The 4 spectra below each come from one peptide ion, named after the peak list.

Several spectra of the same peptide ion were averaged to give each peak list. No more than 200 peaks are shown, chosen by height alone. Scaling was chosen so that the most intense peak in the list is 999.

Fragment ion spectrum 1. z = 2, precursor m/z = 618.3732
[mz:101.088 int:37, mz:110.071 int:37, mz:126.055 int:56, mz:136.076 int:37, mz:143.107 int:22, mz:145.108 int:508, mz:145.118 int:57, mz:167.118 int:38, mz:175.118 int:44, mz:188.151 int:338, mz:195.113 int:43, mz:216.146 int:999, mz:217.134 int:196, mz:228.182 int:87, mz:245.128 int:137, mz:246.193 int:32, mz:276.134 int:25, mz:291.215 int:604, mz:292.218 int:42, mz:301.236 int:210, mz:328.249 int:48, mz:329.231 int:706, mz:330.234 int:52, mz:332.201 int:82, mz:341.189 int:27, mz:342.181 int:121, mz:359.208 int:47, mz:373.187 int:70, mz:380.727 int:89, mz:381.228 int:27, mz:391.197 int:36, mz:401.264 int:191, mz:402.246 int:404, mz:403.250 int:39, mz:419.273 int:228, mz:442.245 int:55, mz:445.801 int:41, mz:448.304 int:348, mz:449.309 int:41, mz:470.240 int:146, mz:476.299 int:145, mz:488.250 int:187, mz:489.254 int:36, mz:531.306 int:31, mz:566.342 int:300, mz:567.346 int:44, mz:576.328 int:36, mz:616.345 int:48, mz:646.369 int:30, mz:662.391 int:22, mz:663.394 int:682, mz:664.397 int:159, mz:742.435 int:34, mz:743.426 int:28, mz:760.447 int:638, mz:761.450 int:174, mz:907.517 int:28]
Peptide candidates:
1. (itraq4)-ALFPPFQK(itraq4) [confident]
Matched intensity: 89%; Protein: Protochlorophyllide reductase B, chloroplastic (PORB, P21218); Order not shown by the fragments: none
Fragment ions: y1 (291.215), y2 (419.273), y3 (566.342), y4 (663.394), y4++ (332.201), y5 (760.447), y5++ (380.727), y6 (907.517), b1 (216.146), b2 (329.231), b3 (476.299), y2-H2O (401.264), y2-NH3 (402.246), y4-NH3 (646.369), y5-NH3 (743.426), a1 (188.151), a2 (301.236), a3 (448.304), int PP-CO (167.118), int PP (195.113), int FP-CO (217.134), int FP (245.128), int FQ (276.134), int FPP (342.181), int PFQ (373.187), int PPFQ (470.240), int FPPF (489.254), tag ion (145.108), y1 isotope (292.218), b2 isotope (330.234), y5++ isotope (381.228), y2-NH3 isotope (403.250), a3 isotope (449.309), y3 isotope (567.346), y4 isotope (664.397), y5 isotope (761.450)

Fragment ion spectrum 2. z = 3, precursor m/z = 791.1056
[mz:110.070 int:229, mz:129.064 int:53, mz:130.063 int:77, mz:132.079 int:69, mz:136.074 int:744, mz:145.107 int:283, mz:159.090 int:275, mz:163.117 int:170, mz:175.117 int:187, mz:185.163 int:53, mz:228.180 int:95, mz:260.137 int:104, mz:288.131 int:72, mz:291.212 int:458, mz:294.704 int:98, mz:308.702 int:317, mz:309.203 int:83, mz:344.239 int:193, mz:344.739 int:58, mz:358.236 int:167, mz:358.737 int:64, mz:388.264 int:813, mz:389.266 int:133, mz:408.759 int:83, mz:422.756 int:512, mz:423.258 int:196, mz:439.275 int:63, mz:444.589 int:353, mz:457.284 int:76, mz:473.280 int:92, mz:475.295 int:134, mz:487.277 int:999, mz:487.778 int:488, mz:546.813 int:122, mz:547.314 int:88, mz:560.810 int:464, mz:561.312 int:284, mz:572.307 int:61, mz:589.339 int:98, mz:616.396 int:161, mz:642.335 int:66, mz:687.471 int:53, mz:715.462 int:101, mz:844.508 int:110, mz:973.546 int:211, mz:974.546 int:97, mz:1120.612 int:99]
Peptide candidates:
1. (itraq4)-K(itraq4)AQVEEFYVITWNSPK(itraq4) [confident]
Matched intensity: 79%; Order not shown by the fragments: K1-Q3, V9-W12
Fragment ions: y1 (291.212), y2 (388.264), y3 (475.295), y4 (589.339), b3 (616.396), b3++ (308.702), b4 (715.462), b4++ (358.236), b5 (844.508), b5++ (422.756), b6 (973.546), b6++ (487.277), b7 (1120.612), b7++ (560.810), b8++ (642.335), y3-H2O (457.284), y4-NH3 (572.307), a4 (687.471), int TW-CO (260.137), int TW (288.131), Y immonium (136.074), W immonium (159.090), tag ion (145.107), b3++ isotope (309.203), b4++ isotope (358.737), y2 isotope (389.266), b5++ isotope (423.258), b6++ isotope (487.778), b7++ isotope (561.312), b6 isotope (974.546)

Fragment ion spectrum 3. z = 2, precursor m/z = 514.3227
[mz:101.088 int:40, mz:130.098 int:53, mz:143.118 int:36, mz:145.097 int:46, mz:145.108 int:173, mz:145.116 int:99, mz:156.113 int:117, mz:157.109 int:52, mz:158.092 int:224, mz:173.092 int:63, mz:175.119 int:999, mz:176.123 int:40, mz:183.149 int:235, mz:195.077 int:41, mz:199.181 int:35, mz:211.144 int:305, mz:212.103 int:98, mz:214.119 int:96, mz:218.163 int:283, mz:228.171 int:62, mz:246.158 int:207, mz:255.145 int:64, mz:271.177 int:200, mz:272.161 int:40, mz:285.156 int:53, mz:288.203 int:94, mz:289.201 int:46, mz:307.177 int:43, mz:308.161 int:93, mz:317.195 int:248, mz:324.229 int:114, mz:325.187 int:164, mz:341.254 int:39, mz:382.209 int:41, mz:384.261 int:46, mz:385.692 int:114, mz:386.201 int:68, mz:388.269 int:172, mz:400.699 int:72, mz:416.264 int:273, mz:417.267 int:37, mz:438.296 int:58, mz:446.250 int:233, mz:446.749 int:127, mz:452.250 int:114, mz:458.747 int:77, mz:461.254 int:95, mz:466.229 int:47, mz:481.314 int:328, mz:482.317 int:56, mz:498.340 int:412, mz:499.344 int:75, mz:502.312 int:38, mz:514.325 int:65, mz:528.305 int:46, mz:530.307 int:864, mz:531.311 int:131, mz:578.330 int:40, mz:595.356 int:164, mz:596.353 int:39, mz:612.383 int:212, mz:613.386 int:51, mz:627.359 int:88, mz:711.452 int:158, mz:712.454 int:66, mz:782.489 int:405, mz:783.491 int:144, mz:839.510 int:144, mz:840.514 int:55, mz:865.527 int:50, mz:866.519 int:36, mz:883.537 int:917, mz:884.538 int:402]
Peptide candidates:
1. (itraq4)-TAVNPLLR [confident]
Matched intensity: 68%; Protein: Photosystem I reaction center subunit XI, chloroplastic (PSAL, Q9SUI4); Order not shown by the fragments: none
Fragment ions: y1 (175.119), y2 (288.203), y4 (498.340), y5 (612.383), y6 (711.452), y7 (782.489), b1 (246.158), b2 (317.195), b3 (416.264), b4 (530.307), b5 (627.359), y1-H2O (157.109), y1-NH3 (158.092), y2-NH3 (271.177), y3-NH3 (384.261), y4-NH3 (481.314), y5-NH3 (595.356), a1 (218.163), a2 (289.201), a3 (388.269), a4 (502.312), prec++ (514.325), int PL-CO (183.149), int PL (211.144), int NP (212.103), int VN (214.119), int AVN (285.156), int PLL (324.229), int NPL (325.187), int AVNP (382.209), tag ion (145.108), y1 isotope (176.123), b3 isotope (417.267), y4-NH3 isotope (482.317), y4 isotope (499.344), b4 isotope (531.311), y5-NH3 isotope (596.353), y5 isotope (613.386), y6 isotope (712.454), y7 isotope (783.491)

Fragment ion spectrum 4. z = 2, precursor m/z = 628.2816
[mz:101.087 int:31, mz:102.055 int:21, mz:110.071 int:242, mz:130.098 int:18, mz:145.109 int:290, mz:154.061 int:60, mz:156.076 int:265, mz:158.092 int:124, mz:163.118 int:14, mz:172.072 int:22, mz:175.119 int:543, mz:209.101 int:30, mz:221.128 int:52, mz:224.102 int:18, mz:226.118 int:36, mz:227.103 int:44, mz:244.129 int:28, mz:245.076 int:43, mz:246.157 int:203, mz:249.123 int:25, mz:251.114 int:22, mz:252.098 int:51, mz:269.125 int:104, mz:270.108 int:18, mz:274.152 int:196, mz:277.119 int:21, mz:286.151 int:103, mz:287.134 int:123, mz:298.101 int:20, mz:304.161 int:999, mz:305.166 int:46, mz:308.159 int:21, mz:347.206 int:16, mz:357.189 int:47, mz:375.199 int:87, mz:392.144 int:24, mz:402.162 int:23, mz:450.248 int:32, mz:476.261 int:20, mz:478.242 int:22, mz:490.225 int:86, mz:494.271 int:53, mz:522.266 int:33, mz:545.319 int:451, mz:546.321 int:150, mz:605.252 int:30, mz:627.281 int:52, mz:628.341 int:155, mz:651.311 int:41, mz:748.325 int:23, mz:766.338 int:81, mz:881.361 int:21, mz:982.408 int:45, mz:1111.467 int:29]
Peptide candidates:
1. (itraq4)-ETFEDADER [confident]
Matched intensity: 63%; Protein: Chaperonin 60 subunit alpha 1, chloroplastic (CPN60A1, P21238); Order not shown by the fragments: A6-D7
Fragment ions: y1 (175.119), y2 (304.161), y4 (490.225), y5 (605.252), y7 (881.361), y8 (982.408), b1 (274.152), b2 (375.199), b3 (522.266), b4 (651.311), b5 (766.338), y1-NH3 (158.092), y2-H2O (286.151), y2-NH3 (287.134), y3-NH3 (402.162), b2-H2O (357.189), b5-H2O (748.325), a1 (246.157), a2 (347.206), a3 (494.271), int TF-CO (221.128), int ED (245.076), int TF (249.123), int FE (277.119), int FED (392.144), E immonium (102.055), tag ion (145.109), y2 isotope (305.166)

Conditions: Taxonomy: Arabidopsis thaliana. Fragmentation was done with HCD.